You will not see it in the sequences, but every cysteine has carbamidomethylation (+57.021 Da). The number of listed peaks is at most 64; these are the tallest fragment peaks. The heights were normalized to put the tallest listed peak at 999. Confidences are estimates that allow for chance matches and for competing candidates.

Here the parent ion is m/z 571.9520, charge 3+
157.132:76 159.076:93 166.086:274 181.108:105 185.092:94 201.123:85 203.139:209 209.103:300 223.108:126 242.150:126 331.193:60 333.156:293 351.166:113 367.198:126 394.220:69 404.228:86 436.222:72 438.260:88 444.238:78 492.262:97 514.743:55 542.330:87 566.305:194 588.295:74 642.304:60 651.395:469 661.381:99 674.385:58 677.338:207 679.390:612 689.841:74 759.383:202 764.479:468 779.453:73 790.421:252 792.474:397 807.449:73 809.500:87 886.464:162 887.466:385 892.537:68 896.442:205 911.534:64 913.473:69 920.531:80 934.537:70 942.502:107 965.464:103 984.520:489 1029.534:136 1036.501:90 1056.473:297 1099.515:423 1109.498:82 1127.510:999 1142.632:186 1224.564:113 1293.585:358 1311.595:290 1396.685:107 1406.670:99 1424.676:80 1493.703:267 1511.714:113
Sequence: IKDRMDHCAPSLSAL
P(correct): 0.99
Next best: none close
Modified residues: only the fixed ones | Calculated monoisotopic mass: 1712.8338 Da | Precursor mass error: +0.2 ppm | Share of listed intensity explained: 33% | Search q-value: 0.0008 | From protein: Nucleolar protein 56 (nol-56, Q21276) | Protein positions: 291-305 | Organism: Caenorhabditis elegans | Neutral mass: 1712.834 Da
Ions assigned: 203.139 [y_2], 759.383 [b_6], 896.442 [b_7], 1056.473 [b_8], 1099.515 [a_9], 1109.498 [b_9-H2O], 1127.510 [b_9], 1224.564 [b_10], 1293.585 [b_11-H2O], 1311.595 [b_11], 1396.685 [a_12], 1406.670 [b_12-H2O], 1424.676 [b_12], 1493.703 [b_13-H2O], 1511.714 [b_13]

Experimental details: organism=Caenorhabditis elegans. Experimental condition: strain: syp-4::ha(ie29); gfp::cosa-1(meIs8); genotype: HA-tagged SYP-4, GFP-tagged COSA-1; material: meiotic nuclei from germline; time: young adult (48 hours after L1); medium: peptone-enriched nematode growth medium with E. coli OP50; treatment: bait: anti-HA antibody (SYP-4::HA); extract: anti-HA immunoprecipitation, in-gel digestion. The digestion used chymotrypsin.